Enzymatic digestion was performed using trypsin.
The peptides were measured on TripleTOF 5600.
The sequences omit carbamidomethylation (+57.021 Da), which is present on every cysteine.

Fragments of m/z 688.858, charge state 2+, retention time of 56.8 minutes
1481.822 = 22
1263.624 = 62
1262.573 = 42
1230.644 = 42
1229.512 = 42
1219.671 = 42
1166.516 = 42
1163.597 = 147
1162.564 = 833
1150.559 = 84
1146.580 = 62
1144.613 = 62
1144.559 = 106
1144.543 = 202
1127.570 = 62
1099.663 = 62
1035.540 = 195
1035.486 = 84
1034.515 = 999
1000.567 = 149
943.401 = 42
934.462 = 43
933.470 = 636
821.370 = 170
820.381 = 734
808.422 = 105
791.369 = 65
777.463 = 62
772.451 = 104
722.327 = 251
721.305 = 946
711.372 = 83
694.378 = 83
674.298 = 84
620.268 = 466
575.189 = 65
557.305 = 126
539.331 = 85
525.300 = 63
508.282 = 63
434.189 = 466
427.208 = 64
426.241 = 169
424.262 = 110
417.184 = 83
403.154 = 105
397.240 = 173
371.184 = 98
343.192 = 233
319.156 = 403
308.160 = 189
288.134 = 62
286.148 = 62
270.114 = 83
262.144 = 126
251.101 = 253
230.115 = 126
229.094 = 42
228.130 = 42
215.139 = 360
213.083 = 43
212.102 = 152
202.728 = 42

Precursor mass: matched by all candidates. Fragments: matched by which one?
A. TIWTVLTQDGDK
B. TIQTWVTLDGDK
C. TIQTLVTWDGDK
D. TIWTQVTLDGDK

Choose C, TIQTLVTWDGDK. Matched b and y ions stand at 5 for A, 8 for B, 11 for C and 5 for D.

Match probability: 99%
Peaks accounted for:
| m/z | ion |
|---|---|
| 1034.515 | y9 |
| 721.305 | y6 |
| 1162.564 | y10 |
| 820.381 | y7 |
| 933.470 | y8 |
| 434.189 | y4 |
| 620.268 | y5 |
| 319.156 | y3 |
| 215.139 | b2 |
| 343.192 | b3 |
| 426.241 | b4-H2O |
| 212.102 | int QT-H2O |
| 230.115 | int QT |
| 262.144 | y2 |
| 1144.559 | y10-H2O |
| 288.134 | int TW |